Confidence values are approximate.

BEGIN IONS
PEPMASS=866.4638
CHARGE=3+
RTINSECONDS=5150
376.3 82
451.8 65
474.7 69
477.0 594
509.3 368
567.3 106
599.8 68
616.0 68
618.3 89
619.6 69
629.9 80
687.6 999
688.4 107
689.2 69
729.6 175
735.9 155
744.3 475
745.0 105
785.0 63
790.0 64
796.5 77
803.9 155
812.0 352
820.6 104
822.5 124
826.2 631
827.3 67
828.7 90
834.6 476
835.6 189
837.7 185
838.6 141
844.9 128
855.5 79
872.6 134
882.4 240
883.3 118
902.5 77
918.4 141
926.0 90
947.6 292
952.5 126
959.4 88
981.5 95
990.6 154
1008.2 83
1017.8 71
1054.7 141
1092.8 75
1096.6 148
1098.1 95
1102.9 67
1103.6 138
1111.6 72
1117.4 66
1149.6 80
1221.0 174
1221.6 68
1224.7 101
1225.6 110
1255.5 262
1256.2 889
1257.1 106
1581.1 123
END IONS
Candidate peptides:
- [TMT6plex]-SK[TMT6plex]NNDLQDNYLSEQNK[TMT6plex], 0.99
Chemical formula: C102[13C]12H184N27[15N]3O38
Error: -0.2 ppm
Matched intensity: 44%
Bonds covered: 11 of 15
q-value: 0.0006
From protein: Leucine zipper protein 1 (LUZP1, Q86V48)
Residues: 317-332
Interpreted peaks: y1 376.3 | b4^2+ 451.8 | b5^2+ 509.3 | y3 618.3 | b7^2+ 629.9 | b8^2+ 687.6 | b9^2+ 744.3 | b10^2+ 826.2 | y5 834.6 | y5 iso1 835.6 | b11^2+ 882.4 | b4 902.5 | b12^2+ 926.0 | y6 947.6 | b13-H2O^2+ 981.5 | b13^2+ 990.6 | b5 1017.8 | b14^2+ 1054.7 | y7-H2O 1092.8 | b15^2+ 1111.6 | y8 1224.7

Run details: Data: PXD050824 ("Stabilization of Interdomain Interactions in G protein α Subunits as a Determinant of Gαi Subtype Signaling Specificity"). Sample from Homo sapiens. Protease: trypsin. Measured on Orbitrap Fusion (CID). Low-resolution MS/MS; allow 0.5 m/z on fragment masses.